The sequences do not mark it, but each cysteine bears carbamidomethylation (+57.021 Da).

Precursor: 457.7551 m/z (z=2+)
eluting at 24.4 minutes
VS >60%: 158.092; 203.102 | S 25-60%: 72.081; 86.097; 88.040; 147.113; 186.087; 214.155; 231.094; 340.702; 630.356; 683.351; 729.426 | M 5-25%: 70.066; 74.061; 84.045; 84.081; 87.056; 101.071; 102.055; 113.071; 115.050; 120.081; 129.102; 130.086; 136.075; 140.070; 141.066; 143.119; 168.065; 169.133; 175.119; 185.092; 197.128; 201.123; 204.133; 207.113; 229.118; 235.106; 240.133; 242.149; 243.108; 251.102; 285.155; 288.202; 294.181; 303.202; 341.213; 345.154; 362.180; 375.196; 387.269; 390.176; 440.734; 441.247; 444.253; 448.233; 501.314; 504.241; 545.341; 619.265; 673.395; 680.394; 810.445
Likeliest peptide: NAVENVLR, high, 99%
Mods: none; Calculated monoisotopic mass: 913.4981 Da; Precursor mass error: -2.7 ppm; Matched intensity: 34%; Bond coverage: 6 of 7; From protein: Isopropylmalate dehydrogenase-like domain-containing protein (PSYICH_LOCUS6603, A0A9P0CSI2); Location: 571-578; Neutral mass: 913.496 Da; Stretches of unproven order: N1-A2
Ions assigned:
- y1, 175.119
- y2, 288.202
- y3, 387.269
- y4, 501.314
- y5, 630.356
- y6, 729.426
- b2, 186.087
- b3, 285.155
- a1, 87.056
- a2, 158.092
- imm(V), 72.081
- imm(E-18), 84.045
- imm(L/I), 86.097
- imm(E), 102.055

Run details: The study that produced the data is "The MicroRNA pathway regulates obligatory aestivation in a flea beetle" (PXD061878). The analysed material came from Psylliodes chrysocephalus. Recorded for this sample: material: whole body, adult females (pool of 4). Protease for the digest: trypsin. Which instrument and fragmentation? Q Exactive and HCD.